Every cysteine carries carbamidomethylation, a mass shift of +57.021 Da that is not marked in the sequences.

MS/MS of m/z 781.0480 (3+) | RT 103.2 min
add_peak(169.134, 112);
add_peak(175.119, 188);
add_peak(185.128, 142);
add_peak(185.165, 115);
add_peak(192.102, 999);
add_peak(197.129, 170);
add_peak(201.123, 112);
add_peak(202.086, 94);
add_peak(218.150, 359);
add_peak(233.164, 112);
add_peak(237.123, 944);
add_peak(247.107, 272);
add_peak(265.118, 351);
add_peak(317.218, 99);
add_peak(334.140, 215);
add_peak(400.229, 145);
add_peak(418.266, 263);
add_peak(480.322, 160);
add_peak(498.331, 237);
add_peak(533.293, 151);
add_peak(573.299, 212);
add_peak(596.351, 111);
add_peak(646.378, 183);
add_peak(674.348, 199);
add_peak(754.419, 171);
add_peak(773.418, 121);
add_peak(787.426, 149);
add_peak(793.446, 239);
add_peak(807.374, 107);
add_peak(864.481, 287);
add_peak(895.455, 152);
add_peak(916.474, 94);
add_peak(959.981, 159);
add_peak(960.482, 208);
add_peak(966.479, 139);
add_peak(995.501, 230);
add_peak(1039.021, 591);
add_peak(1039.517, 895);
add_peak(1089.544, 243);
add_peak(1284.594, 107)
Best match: YTSAEEDRPEWLAFLDTVAK - high
Molecular formula: C106H157N25O35
Calculated monoisotopic mass: 2340.1274 Da
Intensity explained: 63%
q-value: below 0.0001
From protein: Type VI secretion protein IcmF (MXAN_4804, Q1D308)
Neutral mass: 2340.122 Da
Residues whose order the peaks leave open: E6-D7, R8-L12, A19-K20
Fragment assignments:
  185.128 int(LA)
  201.123 y2-NH3
  218.150 y2
  237.123 a2
  247.107 b2-H2O
  265.118 b2
  317.218 y3
  334.140 b3-H2O
  418.266 y4
  533.293 y5
  646.378 y6
  773.418 y13(2+)
  793.446 y7
  864.481 y8
  895.455 y15(2+)
  959.981 y16(2+)
  960.482 y16(2+)+i
  995.501 y17(2+)
  1039.021 y18(2+)
  1039.517 y18(2+)+i
  1089.544 y19(2+)

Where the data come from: The origin of the sample is Myxococcus xanthus DK 1622. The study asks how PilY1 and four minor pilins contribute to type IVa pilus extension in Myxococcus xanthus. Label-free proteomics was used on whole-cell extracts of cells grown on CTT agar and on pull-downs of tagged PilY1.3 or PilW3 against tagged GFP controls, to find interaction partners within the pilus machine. Sample details: strain: DK1622 derivative. The proteins were cleaved with trypsin. Instrument | Q Exactive.